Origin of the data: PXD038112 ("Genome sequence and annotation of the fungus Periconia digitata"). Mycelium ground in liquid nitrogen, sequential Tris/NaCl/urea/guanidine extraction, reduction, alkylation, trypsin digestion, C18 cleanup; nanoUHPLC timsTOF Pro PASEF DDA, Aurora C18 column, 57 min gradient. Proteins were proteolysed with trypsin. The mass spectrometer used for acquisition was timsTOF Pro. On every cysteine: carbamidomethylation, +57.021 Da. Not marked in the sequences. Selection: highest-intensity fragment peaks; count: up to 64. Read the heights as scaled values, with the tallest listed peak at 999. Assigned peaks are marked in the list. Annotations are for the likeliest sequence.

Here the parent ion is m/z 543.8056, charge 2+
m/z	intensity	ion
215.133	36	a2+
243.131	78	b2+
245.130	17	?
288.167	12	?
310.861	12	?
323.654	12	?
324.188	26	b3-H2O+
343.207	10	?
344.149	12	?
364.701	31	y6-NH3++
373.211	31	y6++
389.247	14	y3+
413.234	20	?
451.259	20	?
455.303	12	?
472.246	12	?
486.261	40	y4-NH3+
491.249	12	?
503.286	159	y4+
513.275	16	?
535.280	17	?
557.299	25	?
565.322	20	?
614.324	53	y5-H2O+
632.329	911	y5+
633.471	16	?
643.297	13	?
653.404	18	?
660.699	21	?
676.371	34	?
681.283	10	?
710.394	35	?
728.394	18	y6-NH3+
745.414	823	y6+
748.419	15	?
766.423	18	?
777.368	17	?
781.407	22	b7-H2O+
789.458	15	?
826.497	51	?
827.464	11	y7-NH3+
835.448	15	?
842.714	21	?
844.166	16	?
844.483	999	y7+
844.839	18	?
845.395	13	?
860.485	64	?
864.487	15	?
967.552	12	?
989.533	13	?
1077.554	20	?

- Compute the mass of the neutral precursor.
  Taking the proton mass 1.00728 off the m/z and then multiplying by 2 gives 1085.597 Da.

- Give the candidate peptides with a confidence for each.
  EIVLENTLR 99%
Further peaks fit a co-eluting peptide: VEALPQIYR (2+, m/z 544.80): 413.234 (b4+), 451.259 (y3+), 676.371 (y5+), 789.458 (y6+), 860.485 (y7+), 989.533 (y8+)